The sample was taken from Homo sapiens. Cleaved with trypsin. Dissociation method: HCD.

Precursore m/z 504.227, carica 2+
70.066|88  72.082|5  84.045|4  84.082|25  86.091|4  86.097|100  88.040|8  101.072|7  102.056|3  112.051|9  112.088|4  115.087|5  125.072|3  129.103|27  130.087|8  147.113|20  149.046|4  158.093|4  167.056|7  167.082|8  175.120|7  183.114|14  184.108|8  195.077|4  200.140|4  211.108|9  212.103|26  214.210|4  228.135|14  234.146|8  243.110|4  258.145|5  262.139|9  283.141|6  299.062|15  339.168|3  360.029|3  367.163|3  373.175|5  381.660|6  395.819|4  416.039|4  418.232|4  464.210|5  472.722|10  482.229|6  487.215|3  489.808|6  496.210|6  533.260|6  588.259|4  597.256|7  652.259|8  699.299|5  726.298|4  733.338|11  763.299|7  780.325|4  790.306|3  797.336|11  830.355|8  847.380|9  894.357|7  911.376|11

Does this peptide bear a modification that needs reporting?
Yes. Present: oxidation on M4.

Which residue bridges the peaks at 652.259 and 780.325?
A gap of 128.066 fits glutamine (Q), residue mass 128.059.

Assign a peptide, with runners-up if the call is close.
LNQM[+15.9949]DQDK (confident, 99%)

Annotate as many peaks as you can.
86.097 is Imm-L/I, 129.103 is y1-H2O, 84.082 is Imm-K-NH3, 147.113 is y1, 228.135 is b2, 262.139 is y2, 211.108 is b2-NH3, 130.087 is y1-NH3, 88.040 is Imm-D, 652.259 is y5, 101.072 is Imm-Q, 894.357 is y7, 763.299 is y6-NH3, 381.660 is y6-H2O++, 373.175 is y3-NH3, 780.325 is y6, 588.259 is y5-CH4SO, 84.045 is Imm-Q-NH3, 200.140 is a2, 339.168 is b3-NH3, 487.215 is y4-H2O

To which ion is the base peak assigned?
The signal at m/z 86.097 is annotated Imm-L/I: the immonium ion of leucine or isoleucine.

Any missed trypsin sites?
There are none.

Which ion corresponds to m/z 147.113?
The ion y1 gives the peak at m/z 147.113; it corresponds to the last residue (K), charge 1+.